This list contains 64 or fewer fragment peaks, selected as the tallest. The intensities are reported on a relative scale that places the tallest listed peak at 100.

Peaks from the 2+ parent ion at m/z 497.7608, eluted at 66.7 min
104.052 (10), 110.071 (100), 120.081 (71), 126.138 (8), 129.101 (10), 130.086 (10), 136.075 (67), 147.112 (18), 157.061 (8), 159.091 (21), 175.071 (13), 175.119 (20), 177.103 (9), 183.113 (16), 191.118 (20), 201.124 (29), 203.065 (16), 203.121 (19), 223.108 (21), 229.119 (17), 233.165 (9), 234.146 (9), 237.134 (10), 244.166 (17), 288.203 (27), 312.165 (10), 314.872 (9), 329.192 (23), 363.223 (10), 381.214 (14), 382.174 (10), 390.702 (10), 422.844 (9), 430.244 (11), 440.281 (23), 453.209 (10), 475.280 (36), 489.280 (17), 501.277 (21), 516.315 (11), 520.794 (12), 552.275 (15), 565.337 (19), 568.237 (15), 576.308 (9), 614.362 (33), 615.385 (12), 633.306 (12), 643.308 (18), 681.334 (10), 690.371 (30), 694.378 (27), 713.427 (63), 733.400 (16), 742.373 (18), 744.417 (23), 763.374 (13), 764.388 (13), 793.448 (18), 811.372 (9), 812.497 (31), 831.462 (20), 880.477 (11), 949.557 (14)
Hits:
  YSEVLDLR: 0.99
Modified residues: none | Monoisotopic mass: 993.5131 Da | Intensity explained: 16% | Bonds covered: 6 of 7 | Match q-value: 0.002 | Observed mass: 993.507 Da | Residues the ladder does not order: L5-D6
Fragment annotation:
ion	m/z
imm(Y)	136.075
y1	175.119
a2	223.108
y2	288.203
y4	516.315
y5	615.385
y6	744.417
y7	831.462
Looks chimeric with: LDDTVHVVIATPGR/3 at m/z 498.27, with b2 229.119, y3 329.192, y4 430.244, y5 501.277, y6 614.362, y7 713.427, y8 812.497, y9 949.557

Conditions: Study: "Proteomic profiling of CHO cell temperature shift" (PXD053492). Sample organism: Cricetulus griseus. Recorded for this sample: strain: CHO-K1 (monoclonal antibody producing); material: cells; medium: SFM-II; treatment: 37 °C (no shift). The proteins were cleaved with trypsin. The measurements used Orbitrap Eclipse as the mass spectrometer and HCD for fragmentation.